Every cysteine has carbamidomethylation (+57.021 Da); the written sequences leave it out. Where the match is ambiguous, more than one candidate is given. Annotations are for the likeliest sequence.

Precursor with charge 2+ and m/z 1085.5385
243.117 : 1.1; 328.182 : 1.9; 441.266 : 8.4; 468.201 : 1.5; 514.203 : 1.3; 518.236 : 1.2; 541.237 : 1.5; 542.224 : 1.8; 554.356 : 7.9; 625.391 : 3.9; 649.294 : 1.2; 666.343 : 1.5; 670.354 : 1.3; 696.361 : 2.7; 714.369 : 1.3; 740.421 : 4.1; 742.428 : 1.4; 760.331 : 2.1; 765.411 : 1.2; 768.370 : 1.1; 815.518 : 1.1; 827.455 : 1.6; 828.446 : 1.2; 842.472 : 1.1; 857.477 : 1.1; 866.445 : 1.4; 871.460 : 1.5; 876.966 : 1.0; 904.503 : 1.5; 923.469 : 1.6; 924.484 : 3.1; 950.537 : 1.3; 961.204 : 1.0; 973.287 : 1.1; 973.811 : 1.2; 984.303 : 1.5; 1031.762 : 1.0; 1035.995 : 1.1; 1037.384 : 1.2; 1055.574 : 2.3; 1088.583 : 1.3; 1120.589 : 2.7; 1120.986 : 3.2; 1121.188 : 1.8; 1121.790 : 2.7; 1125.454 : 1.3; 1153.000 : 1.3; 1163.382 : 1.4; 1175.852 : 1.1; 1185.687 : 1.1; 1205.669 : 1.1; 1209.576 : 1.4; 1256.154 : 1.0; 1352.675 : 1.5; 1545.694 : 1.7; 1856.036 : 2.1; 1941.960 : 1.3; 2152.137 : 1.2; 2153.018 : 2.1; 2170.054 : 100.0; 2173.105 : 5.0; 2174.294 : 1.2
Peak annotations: y5 (666.34), y6 +V (765.41), y7 +T (866.45), y8 +G (923.47), y13 (1545.69), y17 (1941.96), b3 +(+26.02)-TTV (328.18), b4 +L (441.27), b5 +L (554.36), b6 +A (625.39), b7 +D (740.42), b8 +M (871.46), p (2170.05)
Possible identities: {"(+26.02)-TTVLLADMNDFGTVNEIYK": "strong"}
Modified residues: an acetaldehyde adduct on the N-terminus
Precursor error: -1.8 ppm
Cleavages seen: 11 of 18
From protein: 2-iminobutanoate/2-iminopropanoate deaminase (Rida, P52760)
Protein positions: 79-97
Taxon: Mus musculus
Precursor neutral mass: 2169.062 Da

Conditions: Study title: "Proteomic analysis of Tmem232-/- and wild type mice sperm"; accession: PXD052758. The sample is from Mus musculus. Sample details: material: sperm from caudal epididymis; time: 8 weeks old; multiplexed genotypes: Tmem232 knockout and wild type. Cleavage enzyme: trypsin. Data acquired on timsTOF Pro. Fragments with a clear isotope pattern were recalculated as singly charged ions.